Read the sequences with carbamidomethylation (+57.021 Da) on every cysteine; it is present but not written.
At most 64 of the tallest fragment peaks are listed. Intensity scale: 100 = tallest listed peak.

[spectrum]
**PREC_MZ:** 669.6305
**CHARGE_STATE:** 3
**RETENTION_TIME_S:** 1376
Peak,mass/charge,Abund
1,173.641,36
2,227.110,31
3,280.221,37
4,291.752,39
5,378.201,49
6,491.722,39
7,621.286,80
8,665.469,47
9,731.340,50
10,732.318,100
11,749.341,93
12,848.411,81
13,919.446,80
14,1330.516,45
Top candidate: ADTEDIDQEAAVQQDSGSK
Match confidence: probable
Molecular formula: C79H127N23O38
Calculated mass: 2005.8712 Da
Mass error: -0.8 ppm
Matched intensity: 66%
Backbone bonds with an ion: 5 of 18
Species: Saccharomyces cerevisiae
Stretches of unproven order: A1-A10, Q14-D15, S16-K19
Fragment assignments: y4 (378.201); y6 (621.286); y7-H2O (731.340); y7-NH3 (732.318); y7 (749.341); y8 (848.411); y9 (919.446)

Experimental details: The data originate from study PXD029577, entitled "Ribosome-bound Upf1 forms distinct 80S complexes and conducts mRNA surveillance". In terms of species, the sample is from Saccharomyces cerevisiae. Experimental condition: method: Orbitrap Fusion Lumos, C-terminal FLAG tag dataset. Enzymatic digestion was performed using trypsin.